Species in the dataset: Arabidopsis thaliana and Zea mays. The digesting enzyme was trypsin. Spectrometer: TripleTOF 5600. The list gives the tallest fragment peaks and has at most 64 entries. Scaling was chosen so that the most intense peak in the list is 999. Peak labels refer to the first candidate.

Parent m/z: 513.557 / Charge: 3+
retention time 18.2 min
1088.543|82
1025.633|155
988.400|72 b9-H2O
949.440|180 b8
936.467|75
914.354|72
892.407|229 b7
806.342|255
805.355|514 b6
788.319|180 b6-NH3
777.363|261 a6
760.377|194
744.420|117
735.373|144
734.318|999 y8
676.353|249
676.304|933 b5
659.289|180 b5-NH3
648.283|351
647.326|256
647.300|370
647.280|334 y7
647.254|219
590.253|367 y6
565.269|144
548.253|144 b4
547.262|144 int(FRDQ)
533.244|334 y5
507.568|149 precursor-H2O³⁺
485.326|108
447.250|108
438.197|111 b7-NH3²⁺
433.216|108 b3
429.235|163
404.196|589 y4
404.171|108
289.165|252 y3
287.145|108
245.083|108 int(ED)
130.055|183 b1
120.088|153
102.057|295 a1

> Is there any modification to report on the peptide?
Yes, this peptide has acetylation on the N-terminus.

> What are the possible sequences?
(ac)-SFRDQESGGEDGGR, probability 99%

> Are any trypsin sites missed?
1, on the C-terminal side of R3.

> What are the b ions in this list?
b1, b3, b4, b5, b6, b7 and b8.

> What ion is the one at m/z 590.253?
For m/z 590.253, the assignment is y6: the last 6 residues (GEDGGR), charge 1+.